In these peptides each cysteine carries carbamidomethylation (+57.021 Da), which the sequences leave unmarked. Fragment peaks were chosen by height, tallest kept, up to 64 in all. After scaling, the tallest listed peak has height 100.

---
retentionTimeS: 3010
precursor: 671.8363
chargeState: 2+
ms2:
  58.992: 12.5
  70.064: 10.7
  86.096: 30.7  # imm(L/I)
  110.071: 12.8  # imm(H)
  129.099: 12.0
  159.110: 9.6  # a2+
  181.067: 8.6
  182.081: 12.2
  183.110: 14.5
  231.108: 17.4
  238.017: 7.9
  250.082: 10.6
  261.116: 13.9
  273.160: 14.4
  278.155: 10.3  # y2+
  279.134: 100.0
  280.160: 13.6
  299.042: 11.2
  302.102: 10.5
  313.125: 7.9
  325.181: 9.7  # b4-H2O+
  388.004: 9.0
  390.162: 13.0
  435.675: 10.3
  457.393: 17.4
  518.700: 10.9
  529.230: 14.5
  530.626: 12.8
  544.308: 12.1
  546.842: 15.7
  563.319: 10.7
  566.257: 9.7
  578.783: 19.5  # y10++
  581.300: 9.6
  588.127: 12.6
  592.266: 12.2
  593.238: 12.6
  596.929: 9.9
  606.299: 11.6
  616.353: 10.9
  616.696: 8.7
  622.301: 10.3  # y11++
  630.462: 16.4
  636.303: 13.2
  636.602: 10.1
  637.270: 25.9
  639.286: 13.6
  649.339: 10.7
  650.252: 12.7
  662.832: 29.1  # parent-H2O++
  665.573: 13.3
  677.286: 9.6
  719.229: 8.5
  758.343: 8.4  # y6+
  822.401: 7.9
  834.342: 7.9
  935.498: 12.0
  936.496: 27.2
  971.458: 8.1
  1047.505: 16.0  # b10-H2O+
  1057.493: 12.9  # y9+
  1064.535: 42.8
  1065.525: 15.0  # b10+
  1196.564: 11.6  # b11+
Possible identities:
1. VSVGIEHIDDMK (0.99)
Modified residues: none
Theoretical neutral mass: 1341.6599 Da
Precursor error: -1.3 ppm
Bond coverage: 6 of 11
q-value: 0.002
Protein: Cystathionine gamma-synthase (metC, I3R878)
Observed mass: 1341.658 Da
Order not fixed by the main ion series: G4-E6, H7-D10

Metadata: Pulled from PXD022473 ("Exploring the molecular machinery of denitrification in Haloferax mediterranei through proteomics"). The sample is from Haloferax mediterranei ATCC 33500. The sample: strain: R-4 (ATCC 33500); material: membrane fraction (detergent micelles); genotype: wild type; treatment: anaerobic with 50 mM nitrate (denitrifying); time: 6 days anaerobic incubation; medium: 20% salt water with 0.5% yeast extract; extract: Triton X-100 solubilised membrane proteins; method: reversed-phase peptide LC, positive ESI QTOF, Auto MS/MS. For digestion, trypsin was used. Fragmented using CID.